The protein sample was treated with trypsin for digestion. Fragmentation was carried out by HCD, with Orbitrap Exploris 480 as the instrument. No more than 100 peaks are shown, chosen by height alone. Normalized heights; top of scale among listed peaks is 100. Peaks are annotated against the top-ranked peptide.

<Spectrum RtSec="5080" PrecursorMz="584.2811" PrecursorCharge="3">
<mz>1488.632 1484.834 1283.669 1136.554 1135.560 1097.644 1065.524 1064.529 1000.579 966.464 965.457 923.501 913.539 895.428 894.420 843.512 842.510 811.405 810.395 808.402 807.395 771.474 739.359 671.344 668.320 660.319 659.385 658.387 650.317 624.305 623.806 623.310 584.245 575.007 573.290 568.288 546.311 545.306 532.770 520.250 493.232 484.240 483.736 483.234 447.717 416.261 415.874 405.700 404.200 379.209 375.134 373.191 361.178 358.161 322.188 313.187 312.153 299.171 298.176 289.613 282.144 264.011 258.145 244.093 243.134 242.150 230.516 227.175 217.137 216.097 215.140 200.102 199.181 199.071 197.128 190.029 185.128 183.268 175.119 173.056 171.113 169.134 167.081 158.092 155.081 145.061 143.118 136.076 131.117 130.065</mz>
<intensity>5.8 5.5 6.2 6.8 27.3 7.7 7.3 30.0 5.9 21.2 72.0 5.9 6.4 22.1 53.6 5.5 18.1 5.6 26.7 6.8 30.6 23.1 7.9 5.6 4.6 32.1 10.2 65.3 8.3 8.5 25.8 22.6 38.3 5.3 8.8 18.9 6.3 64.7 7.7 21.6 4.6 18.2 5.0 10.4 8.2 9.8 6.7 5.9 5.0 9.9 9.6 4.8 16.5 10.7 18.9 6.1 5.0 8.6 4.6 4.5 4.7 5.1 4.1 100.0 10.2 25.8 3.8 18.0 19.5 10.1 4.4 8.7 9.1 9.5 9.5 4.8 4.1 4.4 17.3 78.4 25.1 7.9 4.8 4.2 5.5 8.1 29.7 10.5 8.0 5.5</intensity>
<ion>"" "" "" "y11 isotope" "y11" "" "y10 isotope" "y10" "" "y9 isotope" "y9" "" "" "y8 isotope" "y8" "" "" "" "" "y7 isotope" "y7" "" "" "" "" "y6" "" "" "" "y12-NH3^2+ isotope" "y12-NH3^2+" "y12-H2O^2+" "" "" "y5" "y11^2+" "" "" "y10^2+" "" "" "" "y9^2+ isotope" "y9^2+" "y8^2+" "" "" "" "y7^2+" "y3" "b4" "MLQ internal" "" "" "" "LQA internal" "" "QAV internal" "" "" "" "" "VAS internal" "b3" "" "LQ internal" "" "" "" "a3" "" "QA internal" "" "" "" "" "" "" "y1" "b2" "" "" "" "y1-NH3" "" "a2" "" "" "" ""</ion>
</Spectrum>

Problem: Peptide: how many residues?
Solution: 17 residues.

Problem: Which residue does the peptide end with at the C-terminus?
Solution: It is arginine (R).

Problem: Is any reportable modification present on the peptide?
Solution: The answer is no.

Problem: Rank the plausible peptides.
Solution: DGAMLQAVASFSGHFGR - firm
Looks chimeric with: GLPVTGEPSAALLEQLR [z=3] - b2 171.113, y3 416.261, y4 545.306, y5 658.387, y6 771.474, y7 842.510, y9 1000.579